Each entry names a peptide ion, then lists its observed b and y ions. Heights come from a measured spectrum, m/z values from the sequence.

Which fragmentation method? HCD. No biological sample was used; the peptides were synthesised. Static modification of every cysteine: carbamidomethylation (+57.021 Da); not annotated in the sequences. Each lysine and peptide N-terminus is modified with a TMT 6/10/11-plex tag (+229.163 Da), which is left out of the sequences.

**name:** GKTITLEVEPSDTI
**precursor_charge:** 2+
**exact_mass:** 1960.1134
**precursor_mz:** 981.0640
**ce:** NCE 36
233.150 / 0.07 [y2]
348.177 / 0.01 [y3]
435.209 / 0.02 [y4]
532.261 / 0.36 [y5]
601.381 / 1.00 [b7++]
650.916 / 0.54 [b8++]
661.304 / 0.02 [y6]
715.437 / 0.96 [b9++]
745.497 / 0.10 [b3]
763.963 / 0.11 [b10++]
807.479 / 0.05 [b11++]
858.581 / 0.07 [b4]
864.993 / 0.26 [b12++]
915.517 / 0.04 [b13++]
959.629 / 0.08 [b5]
1072.713 / 0.09 [b6]
1201.756 / 0.23 [b7]
1300.824 / 0.11 [b8]
1429.867 / 0.16 [b9]

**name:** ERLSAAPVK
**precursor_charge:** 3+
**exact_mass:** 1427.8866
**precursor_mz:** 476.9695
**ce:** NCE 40
258.161 / 0.14 [b2++]
286.702 / 0.12 [y3++]
358.219 / 0.08 [b4++]
359.213 / 0.04 [b1]
376.276 / 1.00 [y1]
393.737 / 0.08 [b5++]
429.256 / 0.10 [b6++]
475.344 / 0.26 [y2]
477.782 / 0.19 [b7++]
527.316 / 0.05 [b8++]
535.848 / 0.03 [y8++]
572.397 / 0.45 [y3]
643.434 / 0.10 [y4]
714.471 / 0.03 [y5]
715.430 / 0.03 [b4]
786.467 / 0.09 [b5]
857.504 / 0.16 [b6]
954.557 / 0.03 [b7]
1053.625 / 0.05 [b8]

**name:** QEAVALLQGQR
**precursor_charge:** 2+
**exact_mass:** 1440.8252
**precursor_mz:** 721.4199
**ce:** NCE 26
175.119 / 0.55 [y1]
303.178 / 0.06 [y2]
358.229 / 0.85 [b1]
360.199 / 0.16 [y3]
487.271 / 0.92 [b2]
488.258 / 0.27 [y4]
558.308 / 0.57 [b3]
601.342 / 0.23 [y5]
657.377 / 0.72 [b4]
714.426 / 0.30 [y6]
728.414 / 0.67 [b5]
785.463 / 0.60 [y7]
841.498 / 0.88 [b6]
884.531 / 0.39 [y8]
954.582 / 0.61 [b7]
955.568 / 1.00 [y9]
1082.641 / 0.37 [b8]
1084.611 / 0.75 [y10]
1139.662 / 0.10 [b9]
1267.721 / 0.28 [b10]

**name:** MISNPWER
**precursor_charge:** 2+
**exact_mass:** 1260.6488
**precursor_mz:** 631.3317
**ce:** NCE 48
175.119 / 0.69 [y1]
304.162 / 0.08 [y2]
361.211 / 1.00 [b1]
474.295 / 0.47 [b2]
490.241 / 0.02 [y3]
561.327 / 0.43 [b3]
587.294 / 0.10 [y4]
675.370 / 0.30 [b4]
772.422 / 0.01 [b5]
788.369 / 0.03 [y6]

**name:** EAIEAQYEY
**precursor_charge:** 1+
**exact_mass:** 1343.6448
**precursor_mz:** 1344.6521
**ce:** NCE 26
359.213 / 0.13 [b1]
430.250 / 0.22 [b2]
474.187 / 0.01 [y3]
543.334 / 0.39 [b3]
672.377 / 0.71 [b4]
743.414 / 0.63 [b5]
871.472 / 1.00 [b6]
915.409 / 0.01 [y7]
986.447 / 0.01 [y8]
1034.536 / 0.64 [b7]
1163.578 / 0.77 [b8]

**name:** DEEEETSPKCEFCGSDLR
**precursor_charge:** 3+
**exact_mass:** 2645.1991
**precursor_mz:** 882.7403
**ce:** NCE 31
175.119 / 0.16 [y1]
288.203 / 0.87 [y2]
345.197 / 0.06 [b1]
474.240 / 0.03 [b2]
547.283 / 0.02 [y5]
603.282 / 0.05 [b3]
707.314 / 0.01 [y6]
732.325 / 0.07 [b4]
752.383 / 0.06 [b9++]
799.387 / 0.14 [y11++]
832.398 / 0.05 [b10++]
842.903 / 0.07 [y12++]
854.383 / 0.06 [y7]
893.427 / 0.08 [y13++]
896.919 / 0.11 [b11++]
957.948 / 0.06 [y14++]
962.415 / 0.04 [b6]
970.453 / 0.06 [b12++]
1022.469 / 0.05 [y15++]
1049.447 / 0.07 [b7]
1050.469 / 0.09 [b13++]
1078.979 / 0.02 [b14++]
1086.991 / 0.05 [y16++]
1122.495 / 0.03 [b15++]
1143.456 / 0.03 [y9]
1151.512 / 0.10 [y17++]
1180.009 / 1.00 [b16++]
1236.551 / 0.09 [b17++]

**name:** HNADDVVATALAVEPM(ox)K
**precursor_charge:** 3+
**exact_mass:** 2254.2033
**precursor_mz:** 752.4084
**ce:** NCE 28
262.159 / 0.01 [y2++]
310.686 / 0.29 [y3++]
376.276 / 0.08 [y1]
391.685 / 0.08 [b5++]
441.219 / 0.28 [b6++]
490.754 / 0.31 [b7++]
523.311 / 0.03 [y2]
526.272 / 0.31 [b8++]
576.796 / 0.25 [b9++]
612.315 / 0.36 [b10++]
620.364 / 1.00 [y3]
668.857 / 0.40 [b11++]
704.375 / 0.32 [b12++]
749.406 / 0.33 [y4]
753.909 / 0.04 [b13++]
782.363 / 0.04 [b5]
818.431 / 0.01 [b14++]
848.475 / 0.28 [y5]
881.431 / 0.10 [b6]
919.512 / 0.17 [y6]
980.500 / 0.08 [b7]
1032.596 / 0.07 [y7]
1051.537 / 0.06 [b8]
1152.585 / 0.03 [b9]
1223.622 / 0.04 [b10]
1336.706 / 0.03 [b11]
1407.743 / 0.03 [b12]
1635.854 / 0.01 [b14]

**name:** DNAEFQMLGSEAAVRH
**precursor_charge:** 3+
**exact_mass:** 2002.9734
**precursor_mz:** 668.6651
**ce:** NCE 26
156.077 / 0.26 [y1]
277.164 / 0.02 [y5++]
312.178 / 0.14 [y2]
341.685 / 0.02 [y6++]
345.197 / 0.01 [b1]
385.201 / 0.08 [y7++]
411.246 / 0.11 [y3]
413.712 / 0.15 [y8++]
470.254 / 0.19 [y9++]
482.283 / 0.18 [y4]
530.277 / 0.13 [b3]
535.774 / 0.09 [y10++]
553.320 / 0.30 [y5]
599.803 / 0.02 [y11++]
659.320 / 0.98 [b4]
673.338 / 0.03 [y12++]
682.363 / 0.17 [y6]
769.395 / 0.22 [y7]
806.388 / 0.24 [b5]
826.417 / 1.00 [y8]
924.959 / 0.15 [b15++]
934.447 / 0.53 [b6]
939.501 / 0.30 [y9]
1065.487 / 0.28 [b7]
1070.541 / 0.14 [y10]
1178.571 / 0.04 [b8]
1198.600 / 0.02 [y11]
1235.593 / 0.02 [b9]